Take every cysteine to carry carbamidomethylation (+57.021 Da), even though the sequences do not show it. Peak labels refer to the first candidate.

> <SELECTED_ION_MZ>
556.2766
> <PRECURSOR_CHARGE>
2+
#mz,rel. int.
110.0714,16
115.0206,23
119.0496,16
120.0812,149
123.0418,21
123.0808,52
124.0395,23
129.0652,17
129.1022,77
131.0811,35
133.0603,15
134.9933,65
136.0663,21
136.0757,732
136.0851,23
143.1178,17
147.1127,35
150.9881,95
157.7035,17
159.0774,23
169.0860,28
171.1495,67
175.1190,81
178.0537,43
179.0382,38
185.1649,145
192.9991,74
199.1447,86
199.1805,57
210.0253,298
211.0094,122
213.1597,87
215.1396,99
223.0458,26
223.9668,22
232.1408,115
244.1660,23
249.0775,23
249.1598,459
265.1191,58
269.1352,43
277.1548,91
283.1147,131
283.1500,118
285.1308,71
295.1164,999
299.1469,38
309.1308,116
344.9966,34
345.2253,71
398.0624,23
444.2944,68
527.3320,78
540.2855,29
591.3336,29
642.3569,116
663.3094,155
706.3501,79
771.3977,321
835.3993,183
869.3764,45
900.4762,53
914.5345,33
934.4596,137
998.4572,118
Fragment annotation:
* 175.1190 = y1
* 232.1408 = y2
* 345.2253 = y3
* 444.2944 = y4
* 591.3336 = y5
* 706.3501 = y6
* 835.3993 = y7
* 998.4572 = y8
* 277.1548 = b2
* 527.3320 = y5-CH4SO
* 642.3569 = y6-CH4SO
* 771.3977 = y7-CH4SO
* 934.4596 = y8-CH4SO
* 249.1598 = a2
* 136.0757 = immonium Y
Leading candidate: IYEDM(ox)VLGR
Confidence in the match: confident
Lower-ranked matches: nothing close
PTMs: oxidation on M5 | Molecular formula: C48H78N12O16S | Monoisotopic mass: 1110.5379 Da | Precursor error: +0.6 ppm | Share of listed intensity explained: 41% | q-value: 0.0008 | Organism: Synechococcus elongatus | Precursor neutral mass: 1110.539 Da

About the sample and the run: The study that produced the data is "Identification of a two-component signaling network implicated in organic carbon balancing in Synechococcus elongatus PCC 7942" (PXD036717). Species sampled: Synechococcus elongatus PCC 7942 = FACHB-805. Experimental condition: strain: PCC 7942; material: cells; genotype: sucrose export strain (CscB-SPS); extract: streptavidin-enriched biotinylated proteins; comparison: ManS-APEX2 bait versus parent strain without fusion. The protease here was trypsin. Mass spectrometer used: Q Exactive. Peaks come from MaxQuant's processed lists, in which most multiply charged fragments are given as 1+.